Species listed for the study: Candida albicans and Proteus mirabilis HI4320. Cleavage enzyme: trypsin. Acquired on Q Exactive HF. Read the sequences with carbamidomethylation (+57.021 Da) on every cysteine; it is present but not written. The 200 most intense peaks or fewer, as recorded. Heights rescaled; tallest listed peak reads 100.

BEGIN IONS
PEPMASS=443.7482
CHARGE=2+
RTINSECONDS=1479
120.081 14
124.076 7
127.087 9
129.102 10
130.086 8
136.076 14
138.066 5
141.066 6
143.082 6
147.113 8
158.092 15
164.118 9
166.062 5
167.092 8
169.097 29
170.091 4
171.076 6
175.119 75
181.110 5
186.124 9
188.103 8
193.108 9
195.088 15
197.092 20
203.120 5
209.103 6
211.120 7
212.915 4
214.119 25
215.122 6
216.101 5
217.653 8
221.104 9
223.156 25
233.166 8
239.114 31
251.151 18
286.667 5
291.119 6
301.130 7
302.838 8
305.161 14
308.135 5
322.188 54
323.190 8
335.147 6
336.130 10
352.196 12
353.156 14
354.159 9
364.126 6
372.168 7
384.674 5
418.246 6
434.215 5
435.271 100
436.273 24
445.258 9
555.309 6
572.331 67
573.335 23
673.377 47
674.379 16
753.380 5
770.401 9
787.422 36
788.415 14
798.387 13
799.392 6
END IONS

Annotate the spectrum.
175.12 y1 +R, 322.19 y2 +F, 435.27 y3 +I, 572.33 y4 +H, 286.67 y4++, 673.38 y5 +T, 787.42 y6 +N, 214.12 b2 +VN, 158.09 y1-NH3, 305.16 y2-NH3, 418.25 y3-NH3, 555.31 y4-NH3, 770.40 y6-NH3, 197.09 b2-NH3, 434.22 b4-H2O, 186.12 a2, 211.12 internal TH-CO, 221.10 internal TH-H2O, 223.16 internal HI-CO, 239.11 internal TH, 251.15 internal HI, 335.15 internal NTH-H2O, 352.20 internal THI, 353.16 internal NTH, 120.08 imm(F), 215.12 b2 isotope, 323.19 y2 isotope, 436.27 y3 isotope, 573.34 y4 isotope, 674.38 y5 isotope

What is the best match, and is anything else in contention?
1. VNTHIFR | 99%

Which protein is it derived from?
Protease IV (Signal peptide peptidase) (sppA, B4EXT2, Proteus mirabilis), residues 197 to 203.

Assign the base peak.
m/z 435.271, ion y3, the last 3 residues (IFR), charge 1+.

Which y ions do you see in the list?
y1, y2, y3, y4, y5 and y6.

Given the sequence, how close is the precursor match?
Theory gives m/z 443.7483; the error is then -0.3 ppm.